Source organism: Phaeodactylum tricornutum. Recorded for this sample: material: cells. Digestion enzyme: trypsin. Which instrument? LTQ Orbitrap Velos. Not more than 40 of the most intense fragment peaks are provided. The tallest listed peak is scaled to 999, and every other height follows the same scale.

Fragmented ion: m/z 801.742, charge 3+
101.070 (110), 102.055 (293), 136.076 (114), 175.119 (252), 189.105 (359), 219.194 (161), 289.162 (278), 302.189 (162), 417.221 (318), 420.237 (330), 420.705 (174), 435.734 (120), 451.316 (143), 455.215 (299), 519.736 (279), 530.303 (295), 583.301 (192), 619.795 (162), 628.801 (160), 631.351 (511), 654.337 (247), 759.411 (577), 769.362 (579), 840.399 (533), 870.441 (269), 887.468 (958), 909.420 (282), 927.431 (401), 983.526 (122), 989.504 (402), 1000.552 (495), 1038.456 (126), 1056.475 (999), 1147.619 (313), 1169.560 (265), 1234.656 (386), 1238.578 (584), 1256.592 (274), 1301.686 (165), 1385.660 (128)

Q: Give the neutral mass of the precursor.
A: Taking the proton mass 1.00728 off the m/z and then multiplying by 3 gives 2402.204 Da.

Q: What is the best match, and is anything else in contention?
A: [iTRAQ8plex]-DYADASELSFLQQTLQNR, probability 99%

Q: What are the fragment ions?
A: immonium Q at 101.070, immonium E at 102.055, immonium Y at 136.076, y1 at 175.119, y2 at 289.162, y3 at 417.221, b1 at 420.237, y4 at 530.303, b2 at 583.301, y5 at 631.351, b3 at 654.337, y6 at 759.411, b4 at 769.362, b5 at 840.399, y7-NH3 at 870.441, y7 at 887.468, b6-H2O at 909.420, b6 at 927.431, y8-NH3 at 983.526, y8 at 1000.552, b7-H2O at 1038.456, b7 at 1056.475, y9 at 1147.619, b8 at 1169.560, y10 at 1234.656, b9-H2O at 1238.578, b9 at 1256.592, b10-H2O at 1385.660

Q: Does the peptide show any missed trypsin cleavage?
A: The peptide contains none.

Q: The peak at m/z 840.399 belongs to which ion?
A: m/z 840.399 corresponds to b5, i.e. the first 5 residues (DYADA), charge 1+.